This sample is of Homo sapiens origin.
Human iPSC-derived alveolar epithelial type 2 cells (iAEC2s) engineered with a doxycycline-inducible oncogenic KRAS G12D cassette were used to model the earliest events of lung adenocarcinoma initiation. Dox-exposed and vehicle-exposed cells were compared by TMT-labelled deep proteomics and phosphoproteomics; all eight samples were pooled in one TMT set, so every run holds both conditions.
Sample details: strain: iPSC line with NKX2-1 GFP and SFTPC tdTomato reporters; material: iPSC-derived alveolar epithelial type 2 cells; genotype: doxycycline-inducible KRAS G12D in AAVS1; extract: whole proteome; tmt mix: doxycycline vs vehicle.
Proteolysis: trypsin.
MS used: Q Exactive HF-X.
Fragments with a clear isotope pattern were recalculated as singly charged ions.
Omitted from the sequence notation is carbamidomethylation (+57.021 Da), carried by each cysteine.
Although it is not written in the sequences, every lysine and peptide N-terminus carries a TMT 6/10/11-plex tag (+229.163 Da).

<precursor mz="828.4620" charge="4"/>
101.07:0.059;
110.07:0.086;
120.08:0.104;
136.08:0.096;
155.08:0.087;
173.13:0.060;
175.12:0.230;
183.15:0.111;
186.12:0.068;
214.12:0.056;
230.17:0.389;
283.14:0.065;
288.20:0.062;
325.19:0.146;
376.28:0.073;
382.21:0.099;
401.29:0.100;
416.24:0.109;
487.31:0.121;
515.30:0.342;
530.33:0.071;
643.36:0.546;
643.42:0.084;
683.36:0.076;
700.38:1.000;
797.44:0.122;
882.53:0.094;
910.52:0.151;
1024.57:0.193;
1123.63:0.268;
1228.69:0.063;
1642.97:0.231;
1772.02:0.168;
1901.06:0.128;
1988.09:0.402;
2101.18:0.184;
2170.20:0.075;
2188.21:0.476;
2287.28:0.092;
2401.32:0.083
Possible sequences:
  EGVQGPLNVSLSEEGKSQEQILEILR (0.99)
Formula: C138[13C]8H246N36[15N]2O48 | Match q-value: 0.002 | Source protein: Nucleoprotein TPR (TPR, P12270) | Position in protein: 1176-1201 | Organism: Homo sapiens
Peak assignments: 700.38 b5 | 643.36 b4 | 2188.21 y17 | 1988.09 y15 | 230.17 whole tag | 515.30 b3 | 1123.63 b9 | 1642.97 y12 | 175.12 y1 | 1024.57 b8 | 2101.18 y16 | 1772.02 y13 | 910.52 b7 | 325.19 internal PLN | 1901.06 y14 | 797.44 b6 | 487.31 a3 | 416.24 b2 | 401.29 y3 | 382.21 internal VQGP | 882.53 a7 | 2287.28 y18 | 155.08 internal GP | 643.42 y5 | 2401.32 y19 | 683.36 b5-NH3 | 2170.20 b17 | 530.33 y4 | 186.12 internal NV-CO | 283.14 internal QGP | 1228.69 y10 | 288.20 y2 | 101.07 imm. Q | 214.12 internal NV